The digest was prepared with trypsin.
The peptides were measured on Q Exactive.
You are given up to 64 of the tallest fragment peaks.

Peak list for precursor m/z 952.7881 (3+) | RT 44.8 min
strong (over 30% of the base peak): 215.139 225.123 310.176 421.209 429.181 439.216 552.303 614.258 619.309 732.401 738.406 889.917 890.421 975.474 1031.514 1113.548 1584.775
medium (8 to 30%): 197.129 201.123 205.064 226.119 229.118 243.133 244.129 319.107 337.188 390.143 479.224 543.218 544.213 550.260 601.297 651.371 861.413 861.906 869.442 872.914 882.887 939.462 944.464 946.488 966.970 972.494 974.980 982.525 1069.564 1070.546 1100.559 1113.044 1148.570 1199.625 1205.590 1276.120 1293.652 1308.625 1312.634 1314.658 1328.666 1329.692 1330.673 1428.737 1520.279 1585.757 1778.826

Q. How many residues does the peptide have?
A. Peptide length = 26 residues.

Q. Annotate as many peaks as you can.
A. y2 +YK (310.18); y3 +E (439.22); y4 +I (552.30); y5 +V (651.37); y6 +S (738.41); y7 +M (869.44); y8 +L (982.53); y9 +S (1069.56); y11 +NE (1312.63); y14 +GSQ (1584.78); y15^2+ +H (861.41); y16 +G (1778.83); y16^2+ (889.92); y17^2+ +V (939.46); y18^2+ +A (974.98); y19^2+ +L (1031.51); y20^2+ +Y (1113.04); y21^2+ +A (1148.57); y22^2+ +N (1205.59); b2 +EL (243.13); y3-H2O (421.21); b2-H2O (225.12); b4-H2O (429.18); b5-H2O (543.22); b5-NH3 (544.21); b6-H2O (614.26); b8-H2O (890.42); a2 (215.14); SL internal (201.12); GM(ox) internal (205.06); GM(ox)N internal (319.11); GM(ox)NA internal (390.14); y18^2+ isotope (975.47); y20^2+ isotope (1113.55)

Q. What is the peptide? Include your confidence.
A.
1. ELGM(ox)NAYLAVGHGSQNESLMSVIEYK	0.99

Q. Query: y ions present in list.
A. y2, y3, y4, y5, y6, y7, y8, y9, y11, y14, y15, y16, y17, y18, y19, y20, y21 and y22.

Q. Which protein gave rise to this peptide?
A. Probable cytosol aminopeptidase (pepA, Q8ZK29, Salmonella typhimurium), residues 230 to 255 (other genes whose proteins hold it: 5).

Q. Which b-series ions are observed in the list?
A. b2.

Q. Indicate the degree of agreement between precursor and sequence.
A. That is an error of -1.6 ppm, since the calculated m/z is 952.7896.